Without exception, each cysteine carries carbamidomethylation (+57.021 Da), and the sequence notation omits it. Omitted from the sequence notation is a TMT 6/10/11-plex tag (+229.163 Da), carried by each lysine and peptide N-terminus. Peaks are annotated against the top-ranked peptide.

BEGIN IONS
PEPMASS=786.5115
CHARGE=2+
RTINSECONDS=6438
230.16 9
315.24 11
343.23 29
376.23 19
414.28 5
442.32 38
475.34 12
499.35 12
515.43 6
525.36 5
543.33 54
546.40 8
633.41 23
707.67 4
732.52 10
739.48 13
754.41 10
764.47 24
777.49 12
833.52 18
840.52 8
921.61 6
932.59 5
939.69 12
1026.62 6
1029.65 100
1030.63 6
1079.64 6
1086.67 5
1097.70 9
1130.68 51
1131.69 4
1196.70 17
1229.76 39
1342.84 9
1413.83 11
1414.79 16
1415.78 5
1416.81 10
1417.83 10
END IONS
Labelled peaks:
* 376.23 = y1 +K
* 475.34 = y2 +V
* 546.40 = y3 +A
* 633.41 = y4 +S
* 732.52 = y5 +V
* 833.52 = y6 +T
* 932.59 = y7 +V
* 1029.65 = y8 +P
* 1130.68 = y9 +T
* 1229.76 = y10 +V
* 343.23 = b1 +L
* 442.32 = b2 +V
* 543.33 = b3 +T
* 739.48 = b5 +PV
* 840.52 = b6 +T
* 939.69 = b7 +V
* 1026.62 = b8 +S
* 1097.70 = b9 +A
* 1196.70 = b10 +V
* 525.36 = b3-H2O
* 921.61 = b7-H2O
* 1079.64 = b9-H2O
* 315.24 = a1
* 414.28 = a2
* 777.49 = precursor-H2O^2
* 1030.63 = y8 isotope
* 1131.69 = y9 isotope
Possible peptides:
1. LVTPVTVSAVK (confidence 0.99)
Mods: only the fixed ones
Monoisotopic mass: 1571.0064 Da
Precursor mass error: +1.3 ppm
Share of listed intensity explained: 80%
Taxon: Homo sapiens
Order taken from the database: none

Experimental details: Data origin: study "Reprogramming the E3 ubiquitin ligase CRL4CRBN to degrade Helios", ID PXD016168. Sample source (organism): Homo sapiens. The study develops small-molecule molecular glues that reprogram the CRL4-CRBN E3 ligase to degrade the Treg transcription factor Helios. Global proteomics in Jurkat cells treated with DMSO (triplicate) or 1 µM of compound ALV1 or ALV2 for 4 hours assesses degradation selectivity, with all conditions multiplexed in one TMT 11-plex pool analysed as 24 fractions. Recorded for this sample: run type: fraction series; strain: Jurkat; material: cells; health: T-cell acute lymphoblastic leukemia cell line; time: 4 hours; tmt channels: vehicle (DMSO) x3, ALV1 1 µM, ALV2 1 µM; fraction: 5. Protein digestion was performed with trypsin. These are CID spectra acquired on Orbitrap Fusion Lumos. Fragment tolerance: 0.5 m/z.